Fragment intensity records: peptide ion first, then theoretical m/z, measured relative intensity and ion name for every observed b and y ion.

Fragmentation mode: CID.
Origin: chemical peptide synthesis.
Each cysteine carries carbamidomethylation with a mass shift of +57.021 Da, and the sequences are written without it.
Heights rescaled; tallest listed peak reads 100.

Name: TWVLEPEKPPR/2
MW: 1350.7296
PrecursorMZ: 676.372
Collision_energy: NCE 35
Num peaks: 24
272.172 1 y2
288.134 27 b2
362.211 8 y6++
369.224 20 y3
387.203 19 b3
426.732 2 y7++
483.274 8 y8++
492.263 1 b8++
497.319 18 y4
500.287 6 b4
532.809 33 y9++
589.316 1 b10++
625.848 8 y10++
626.362 8 y5
629.329 11 b5
723.415 100 y6
726.382 1 b6
852.457 33 y7
855.425 5 b7
965.541 37 y8
983.520 2 b8
1064.610 21 y9
1080.572 1 b9
1177.625 1 b10

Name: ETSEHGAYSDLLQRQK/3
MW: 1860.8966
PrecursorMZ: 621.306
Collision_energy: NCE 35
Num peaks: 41
216.140 1 y3++
231.098 2 b2
275.171 2 y2
280.169 3 y4++
318.130 1 b3
321.130 1 b6++
336.711 5 y5++
393.253 63 y6++
431.272 9 y3
438.180 2 b8++
447.172 1 b4
450.767 4 y7++
494.283 6 y8++
539.210 3 b10++
559.331 27 y4
575.814 8 y9++
584.231 5 b5
595.752 3 b11++
611.333 10 y10++
639.844 100 y11++
641.253 2 b6
652.294 3 b12++
672.415 14 y5
708.373 82 y12++
712.290 1 b7
716.323 1 b13++
772.894 14 y13++
785.499 15 y6
794.374 5 b14++
816.410 80 y14++
858.403 31 b15++
866.934 4 y15++
875.353 1 b8
900.526 2 y7
962.385 1 b9
987.558 2 y8
1077.412 10 b10
1150.621 1 y9
1190.496 1 b11
1278.680 1 y11
1303.580 1 b12

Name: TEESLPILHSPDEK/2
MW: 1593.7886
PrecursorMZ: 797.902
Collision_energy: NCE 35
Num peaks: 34
231.098 2 b2
276.155 6 y2
360.140 4 b3
391.182 1 y3
413.209 4 y7++
447.172 4 b4
469.751 1 y8++
488.235 10 y4
510.772 1 b9++
518.277 5 y9++
554.288 1 b10++
560.256 5 b5
574.819 1 y10++
575.267 19 y5
618.335 4 y11++
657.309 2 b6
660.328 2 b12++
682.856 21 y12++
712.326 15 y6
724.849 2 b13++
747.378 2 y13++
770.393 7 b7
825.410 10 y7
883.477 2 b8
938.494 5 y8
1020.536 18 b9
1035.547 100 y9
1107.568 12 b10
1148.631 7 y10
1204.621 1 b11
1235.663 4 y11
1319.648 23 b12
1364.706 4 y12
1448.690 5 b13

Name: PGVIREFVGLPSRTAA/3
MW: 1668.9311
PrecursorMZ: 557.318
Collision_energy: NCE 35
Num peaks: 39
161.092 1 y2
253.140 1 y5++
254.150 2 b3
262.140 1 y3
262.171 1 b5++
301.666 33 y6++
326.692 1 b6++
358.208 3 y7++
367.234 1 b4
386.719 6 y8++
400.227 6 b7++
418.241 1 y4
436.253 7 y9++
478.272 15 b9++
505.273 8 y5
509.788 1 y10++
523.335 2 b5
534.814 26 b10++
574.309 1 y11++
583.340 2 b11++
602.326 100 y6
626.856 1 b12++
652.359 4 y12++
652.378 4 b6
704.907 1 b13++
708.902 9 y13++
715.410 3 y7
755.430 2 b14++
758.436 8 y14++
772.431 18 y8
786.946 7 y15++
790.949 4 b15++
799.446 5 b7
871.500 2 y9
898.515 5 b8
955.536 16 b9
1018.568 1 y10
1068.620 12 b10
1147.611 1 y11

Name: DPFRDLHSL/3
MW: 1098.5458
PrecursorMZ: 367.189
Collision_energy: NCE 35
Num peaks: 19
110.071 1 imm H
132.102 10 y1
213.087 13 b2
219.134 8 y2
235.142 2 y4++
258.632 9 b4++
292.656 3 y5++
316.145 7 b5++
370.706 1 y6++
441.217 12 b7++
444.240 100 y7++
469.277 3 y4
484.733 30 b8++
492.767 42 y8++
516.257 1 b4
584.304 7 y5
631.283 1 b5
744.367 1 b6
887.473 1 y7

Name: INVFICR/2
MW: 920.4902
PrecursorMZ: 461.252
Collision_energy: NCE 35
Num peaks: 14
175.119 3 y1
228.134 53 b2
298.155 1 y4++
327.203 35 b3
335.150 20 y2
347.689 4 y5++
404.710 3 y6++
448.234 41 y3
474.271 8 b4
587.355 8 b5
595.302 100 y4
694.370 75 y5
747.386 2 b6
808.413 9 y6

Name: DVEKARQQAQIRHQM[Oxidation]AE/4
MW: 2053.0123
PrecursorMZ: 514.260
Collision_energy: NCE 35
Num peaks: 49
148.060 3 y1
215.103 6 b2
219.098 9 y2
272.142 1 b5++
276.484 1 b7+++
300.817 1 y7+++
316.129 1 y5++
319.170 1 b8+++
343.503 1 y8+++
344.145 1 b3
350.193 2 b6++
366.133 3 y3
367.182 1 y9+++
394.179 1 y6++
414.222 1 b7++
423.230 17 b11+++
450.721 1 y7++
452.554 2 y11+++
472.240 3 b4
475.264 8 b12+++
494.192 49 y4
504.588 6 y12+++
514.751 1 y8++
520.950 6 b13+++
528.267 7 y13+++
550.269 8 y9++
563.636 53 b14+++
570.965 23 y14+++
577.799 1 b10++
613.980 100 y15+++
614.299 100 y10++
631.250 9 y5
634.341 1 b11++
647.002 2 y16+++
678.328 3 y11++
699.378 1 b6
712.392 7 b12++
756.378 1 y12++
780.921 6 b13++
787.352 1 y6
827.437 1 b7
844.951 2 b14++
900.436 1 y7
918.468 1 b15++
920.466 1 y15++
955.496 1 b8
1026.533 1 b9
1028.494 1 y8
1267.675 1 b11

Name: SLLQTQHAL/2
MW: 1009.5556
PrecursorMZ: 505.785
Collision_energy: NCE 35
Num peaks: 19
201.123 39 b2
203.139 3 y2
285.156 1 y5++
314.207 25 b3
340.198 25 y3
349.185 2 y6++
405.727 100 y7++
440.238 31 b8++
442.266 17 b4
462.269 7 y8++
468.257 15 y4
543.314 9 b5
569.304 62 y5
671.372 8 b6
697.363 56 y6
808.431 6 b7
810.447 70 y7
879.468 6 b8
923.531 1 y8

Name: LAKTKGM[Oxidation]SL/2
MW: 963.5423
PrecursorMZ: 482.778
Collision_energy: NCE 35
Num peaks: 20
185.128 10 b2
219.134 5 y2
276.147 1 y5++
313.223 8 b3
326.670 1 y6++
366.169 1 y3
373.715 7 b7++
390.718 100 y7++
414.271 9 b4
417.231 18 b8++
423.191 7 y4
426.236 74 y8++
542.366 7 b5
551.286 9 y5
599.388 2 b6
652.333 52 y6
746.423 7 b7
780.428 30 y7
833.455 2 b8
851.466 7 y8

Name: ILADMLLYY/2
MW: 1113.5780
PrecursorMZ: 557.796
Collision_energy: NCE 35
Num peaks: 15
182.081 32 y1
227.175 3 b2
298.213 2 b3
345.145 73 y2
413.239 4 b4
458.229 51 y3
544.280 34 b5
571.313 22 y4
657.364 51 b6
702.353 5 y5
770.448 78 b7
817.380 2 y6
888.417 3 y7
933.511 100 b8
1001.501 1 y8

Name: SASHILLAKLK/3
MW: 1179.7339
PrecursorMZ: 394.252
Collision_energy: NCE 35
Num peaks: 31
130.602 1 y2++
147.113 1 y1
159.076 7 b2
192.087 1 b4++
230.168 2 y4++
246.108 1 b3
248.629 1 b5++
260.197 3 y2
286.710 4 y5++
305.171 3 b6++
343.252 2 y6++
361.713 1 b7++
383.167 2 b4
388.292 1 y3
397.232 1 b8++
399.794 2 y7++
459.329 18 y4
461.279 1 b9++
468.324 8 y8++
496.251 5 b5
511.840 100 y9++
517.821 2 b10++
547.358 10 y10++
572.413 14 y5
609.336 7 b6
685.497 4 y6
722.420 1 b7
793.457 1 b8
798.581 3 y7
921.552 1 b9
935.640 1 y8

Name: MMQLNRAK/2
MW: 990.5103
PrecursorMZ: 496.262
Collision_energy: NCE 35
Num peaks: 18
147.113 6 y1
218.150 3 y2
263.088 5 b2
301.193 1 y5++
365.222 11 y6++
374.251 13 y3
387.691 5 b6++
391.147 8 b3
423.210 2 b7++
430.742 17 y7++
488.294 100 y4
504.231 3 b4
601.378 17 y5
618.274 5 b5
729.437 24 y6
774.375 5 b6
845.412 18 b7
860.477 4 y7

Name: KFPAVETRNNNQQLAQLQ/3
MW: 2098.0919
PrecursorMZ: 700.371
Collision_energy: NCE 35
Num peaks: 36
260.160 7 y2
272.168 1 b5++
276.171 2 b2
373.223 3 b3
387.213 1 b7++
388.219 4 y3
444.261 2 b4
459.256 3 y4
465.264 3 b8++
522.285 6 b9++
543.329 3 b5
572.340 7 y5
579.307 4 b10++
636.328 17 b11++
663.847 9 y11++
672.372 22 b6
714.371 1 y12++
764.387 11 b13++
773.419 3 b7
778.892 2 y13++
820.929 32 b14++
828.427 3 y14++
828.457 3 y7
856.447 45 b15++
863.945 4 y15++
912.472 13 y16++
920.477 91 b16++
929.520 8 b8
942.500 3 y8
977.019 100 b17++
986.006 11 y17++
1043.563 1 b9
1056.543 2 y9
1157.606 2 b10
1170.586 1 y10
1271.649 3 b11

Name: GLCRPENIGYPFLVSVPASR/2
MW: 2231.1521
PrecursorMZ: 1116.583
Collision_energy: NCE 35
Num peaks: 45
331.143 2 b3
333.188 1 y3
430.241 28 y4
487.245 26 b4
529.309 8 y5
580.779 2 b10++
584.297 4 b5
616.341 22 y6
618.343 1 y11++
629.306 3 b11++
702.840 3 b12++
703.396 3 y13++
713.340 43 b6
715.410 16 y7
759.382 4 b13++
760.417 1 y14++
824.938 1 y15++
827.383 17 b7
828.494 17 y8
852.432 1 b15++
873.465 2 y16++
940.467 11 b8
950.493 1 b17++
975.562 5 y9
986.011 2 b18++
997.488 13 b9
1029.527 1 b19++
1072.615 100 y10
1088.073 3 y19++
1160.552 49 b10
1235.678 16 y11
1257.604 2 b11
1292.700 64 y12
1404.673 9 b12
1405.784 29 y13
1517.757 9 b13
1519.827 63 y14
1616.825 13 b14
1648.869 2 y15
1703.857 7 b15
1745.922 59 y16
1802.926 25 b16
1899.979 1 b17
1902.023 1 y17
1971.016 1 b18